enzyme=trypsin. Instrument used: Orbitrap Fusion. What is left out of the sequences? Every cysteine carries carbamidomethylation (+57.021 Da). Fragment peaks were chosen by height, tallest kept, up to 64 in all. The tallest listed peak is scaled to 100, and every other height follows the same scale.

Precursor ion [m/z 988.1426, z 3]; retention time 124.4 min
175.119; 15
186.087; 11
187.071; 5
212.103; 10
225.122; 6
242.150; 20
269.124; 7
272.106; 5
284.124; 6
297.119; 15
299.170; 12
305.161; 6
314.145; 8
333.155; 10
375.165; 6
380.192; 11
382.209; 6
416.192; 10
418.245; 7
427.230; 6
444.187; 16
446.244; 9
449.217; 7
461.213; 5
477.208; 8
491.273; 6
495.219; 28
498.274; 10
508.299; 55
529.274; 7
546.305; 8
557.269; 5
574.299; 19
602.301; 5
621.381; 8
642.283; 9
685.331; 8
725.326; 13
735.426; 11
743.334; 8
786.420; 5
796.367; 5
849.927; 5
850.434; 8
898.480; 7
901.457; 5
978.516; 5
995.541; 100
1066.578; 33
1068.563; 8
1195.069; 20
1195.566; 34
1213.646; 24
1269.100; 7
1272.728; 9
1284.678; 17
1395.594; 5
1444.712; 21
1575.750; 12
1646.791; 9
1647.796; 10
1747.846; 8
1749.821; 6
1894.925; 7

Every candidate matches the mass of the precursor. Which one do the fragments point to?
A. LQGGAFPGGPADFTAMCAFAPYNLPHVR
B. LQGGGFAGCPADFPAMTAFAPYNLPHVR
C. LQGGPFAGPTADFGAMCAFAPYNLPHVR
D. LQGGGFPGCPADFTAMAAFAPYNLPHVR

Chosen: A (LQGGAFPGGPADFTAMCAFAPYNLPHVR).

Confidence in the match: 99%
Peak labels: 995.541 [y8] | 508.299 [y4] | 1195.566 [y22++ 13C] | 1066.578 [y9] | 495.219 [int PGGPAD] | 1213.646 [y10] | 1444.712 [y12] | 1195.069 [y22++] | 242.150 [b2] | 574.299 [b6] | 1284.678 [y11] | 175.119 [y1] | 1575.750 [y13] | 299.170 [b3] | 735.426 [y6] | 186.087 [int QG] | 380.192 [int PGGPA] | 498.274 [y8++] | 333.155 [int GGAF] | 1647.796 [y14 13C] | 212.103 [int PGG] | 1646.791 [y14] | 621.381 [y5] | 314.145 [int QGGA] | 546.305 [a6] | 1747.846 [y15] | 898.480 [y7] | 375.165 [int PYN] | 225.122 [b2-NH3] | 427.230 [b5] | 491.273 [y4-NH3] | 284.124 [int PAD] | 187.071 [int AD] | 978.516 [y8-NH3] | 557.269 [b6-NH3]